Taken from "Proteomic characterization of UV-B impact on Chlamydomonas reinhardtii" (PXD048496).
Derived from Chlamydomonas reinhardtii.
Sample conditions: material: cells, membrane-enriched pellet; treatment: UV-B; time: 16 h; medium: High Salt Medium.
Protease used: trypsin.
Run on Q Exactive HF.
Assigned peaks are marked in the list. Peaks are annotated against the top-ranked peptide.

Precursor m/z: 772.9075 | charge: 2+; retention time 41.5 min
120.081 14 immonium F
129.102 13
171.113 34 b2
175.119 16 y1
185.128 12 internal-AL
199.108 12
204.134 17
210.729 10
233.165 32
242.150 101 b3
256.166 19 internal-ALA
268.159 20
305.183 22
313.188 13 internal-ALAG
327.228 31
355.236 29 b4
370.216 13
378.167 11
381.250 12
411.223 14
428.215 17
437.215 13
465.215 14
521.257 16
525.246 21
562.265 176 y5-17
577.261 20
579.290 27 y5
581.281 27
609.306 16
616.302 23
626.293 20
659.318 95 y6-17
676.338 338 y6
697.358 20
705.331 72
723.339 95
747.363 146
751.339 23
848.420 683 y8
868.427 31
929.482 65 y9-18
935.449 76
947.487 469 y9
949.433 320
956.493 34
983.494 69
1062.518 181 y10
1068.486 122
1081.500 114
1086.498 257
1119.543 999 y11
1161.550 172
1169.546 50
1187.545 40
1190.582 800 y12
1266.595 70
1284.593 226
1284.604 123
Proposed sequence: AVALAGDVTAPGFAER
ID confidence: near certain, 99%
Elemental formula: C68H109N19O22; Error: +0.6 ppm; Share of listed intensity explained: 62%; Bonds covered: 10 of 15; From protein: Uncharacterized protein (CHLRE_03g213313v5, A8JBX4); Observed mass: 1543.800 Da